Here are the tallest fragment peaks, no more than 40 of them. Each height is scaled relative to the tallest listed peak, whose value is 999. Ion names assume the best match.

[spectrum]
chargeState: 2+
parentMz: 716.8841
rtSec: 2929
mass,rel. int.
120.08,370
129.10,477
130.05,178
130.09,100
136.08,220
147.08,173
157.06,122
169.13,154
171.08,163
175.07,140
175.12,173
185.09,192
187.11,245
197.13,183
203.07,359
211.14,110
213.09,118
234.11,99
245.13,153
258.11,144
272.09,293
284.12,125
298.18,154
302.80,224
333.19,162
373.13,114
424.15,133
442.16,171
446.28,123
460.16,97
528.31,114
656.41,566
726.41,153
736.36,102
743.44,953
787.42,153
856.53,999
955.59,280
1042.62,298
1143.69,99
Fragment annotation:
m/z 175.12: y1 +R
m/z 333.19: y3 +GT
m/z 446.28: y4 +I
m/z 656.41: y6 +PI
m/z 743.44: y7 +S
m/z 856.53: y8 +I
m/z 955.59: y9 +V
m/z 1042.62: y10 +S
m/z 1143.69: y11 +T
m/z 203.07: b2 +SD
m/z 726.41: y7-NH3
m/z 272.09: b3-H2O
m/z 373.13: b4-H2O
m/z 460.16: b5-H2O
m/z 175.07: a2
m/z 185.09: internal SP
m/z 187.11: internal SV
m/z 211.14: internal PI
m/z 298.18: internal ISP
Call: SDSTSVISPIIGTR
Assignment confidence: firm
Mods: none
Molecular formula: C60H105N17O23
Calculated mass: 1431.7569 Da
Bond coverage: 10 of 13
Peptide ends: one end was not made by the enzyme
Residues the ladder does not order: S1-D2, P9-I10, G12-T13

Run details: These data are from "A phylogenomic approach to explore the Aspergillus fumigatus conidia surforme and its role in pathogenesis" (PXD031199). Experimental condition: material: conidial surface peptides (trypsin shaving); medium: potato dextrose agar. Digestion protease: trypsin. Source instrument: Q Exactive HF.